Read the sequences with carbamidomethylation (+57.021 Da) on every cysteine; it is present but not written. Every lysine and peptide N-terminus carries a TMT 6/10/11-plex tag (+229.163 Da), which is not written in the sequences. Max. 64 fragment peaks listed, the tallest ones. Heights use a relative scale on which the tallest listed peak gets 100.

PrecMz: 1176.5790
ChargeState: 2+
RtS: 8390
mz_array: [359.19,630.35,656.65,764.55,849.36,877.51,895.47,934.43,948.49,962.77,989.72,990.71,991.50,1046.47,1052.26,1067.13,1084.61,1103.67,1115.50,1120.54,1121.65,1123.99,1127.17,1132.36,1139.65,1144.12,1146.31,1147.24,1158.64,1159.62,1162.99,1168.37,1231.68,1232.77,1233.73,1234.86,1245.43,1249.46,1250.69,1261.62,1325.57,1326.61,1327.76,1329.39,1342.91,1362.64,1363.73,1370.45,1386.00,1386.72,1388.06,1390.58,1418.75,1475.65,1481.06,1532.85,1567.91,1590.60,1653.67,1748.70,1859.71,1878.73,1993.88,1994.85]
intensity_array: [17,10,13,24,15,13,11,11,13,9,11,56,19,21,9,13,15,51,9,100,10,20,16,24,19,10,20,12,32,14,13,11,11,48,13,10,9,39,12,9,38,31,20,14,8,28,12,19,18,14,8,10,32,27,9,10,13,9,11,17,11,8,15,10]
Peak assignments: 359.19: y3, 934.43: y8, 1120.54: y10, 1249.46: y11, 1362.64: y12, 1475.65: y13, 1748.70: y15, 764.55: b4, 877.51: b5, 990.71: b6, 1103.67: b7, 1232.77: b8, 1418.75: b10, 1532.85: b11, 1878.73: b14, 1993.88: b15, 1046.47: y9-NH3, 849.36: a5, 1121.65: y10 M+1, 1233.73: b8 M+1, 1363.73: y12 M+1, 1994.85: b15 M+1
Hits:
  VFQCLLIEGENCGEDALR - 0.99
Elemental formula: C97[13C]4H163N26[15N]O33S2; Theoretical neutral mass: 2351.1453 Da; Mass error: -0.8 ppm; Matched intensity: 49%; Bonds covered: 10 of 17; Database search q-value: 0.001; Protein match: S-adenosylmethionine-dependent nucleotide dehydratase RSAD2 (RSAD2, Q8WXG1); Protein's organism: Homo sapiens; Observed mass: 2351.143 Da; Order not shown by the fragments: V1-Q3, G9-E10, C12-E14, A16-R18

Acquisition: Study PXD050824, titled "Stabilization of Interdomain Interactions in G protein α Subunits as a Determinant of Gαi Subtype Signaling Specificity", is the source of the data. The biological source of the sample is Homo sapiens. Proximity-labeling proteomics compared the interaction partners of the closely related G protein subunits Gαi1 and Gαi2 to explain why Gαi1 engages targets such as PDZ-RhoGEF more strongly. Labeled proteins were digested on bead, multiplexed with TMT 11-plex and fractionated, so each run mixes all conditions. Digestion of the proteins employed trypsin. Spectra were acquired by CID fragmentation; the instrument was Orbitrap Fusion. Fragments were measured at unit resolution, so match them within 0.5 m/z.